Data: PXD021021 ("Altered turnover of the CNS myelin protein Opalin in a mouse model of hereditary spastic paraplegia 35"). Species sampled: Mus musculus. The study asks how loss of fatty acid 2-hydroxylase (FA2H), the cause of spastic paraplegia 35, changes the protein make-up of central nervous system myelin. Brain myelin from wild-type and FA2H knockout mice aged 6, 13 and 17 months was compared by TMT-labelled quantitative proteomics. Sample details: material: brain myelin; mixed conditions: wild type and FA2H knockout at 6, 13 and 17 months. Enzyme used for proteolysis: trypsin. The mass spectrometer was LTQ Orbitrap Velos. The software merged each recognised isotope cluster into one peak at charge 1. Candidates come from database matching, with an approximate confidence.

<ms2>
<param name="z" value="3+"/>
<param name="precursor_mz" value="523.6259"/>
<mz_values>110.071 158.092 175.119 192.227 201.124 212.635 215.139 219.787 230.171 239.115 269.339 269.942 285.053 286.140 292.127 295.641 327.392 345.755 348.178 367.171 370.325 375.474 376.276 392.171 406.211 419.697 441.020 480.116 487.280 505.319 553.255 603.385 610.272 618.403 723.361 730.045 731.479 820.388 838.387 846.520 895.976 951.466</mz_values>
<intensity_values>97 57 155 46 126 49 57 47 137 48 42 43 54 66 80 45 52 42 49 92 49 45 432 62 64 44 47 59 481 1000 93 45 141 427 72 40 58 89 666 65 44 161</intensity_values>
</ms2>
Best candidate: HTQWGIDILEK(tmt) (prob. 99%)
Mods: a TMT 6/10/11-plex tag on K11; Calculated mass: 1567.8561 Da; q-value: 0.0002; Taxon: Mus musculus; Neutral mass: 1567.856 Da; Order taken from the database: H1-T2
Ions assigned: 110.071 (imm. H); 230.171 (tag ion); 239.115 (b2); 286.140 (GID internal); 367.171 (b3); 376.276 (y1); 419.697 (b7++); 505.319 (y2); 553.255 (b4); 610.272 (b5); 618.403 (y3); 723.361 (b6); 731.479 (y4); 820.388 (b7-H2O); 838.387 (b7); 846.520 (y5); 951.466 (b8)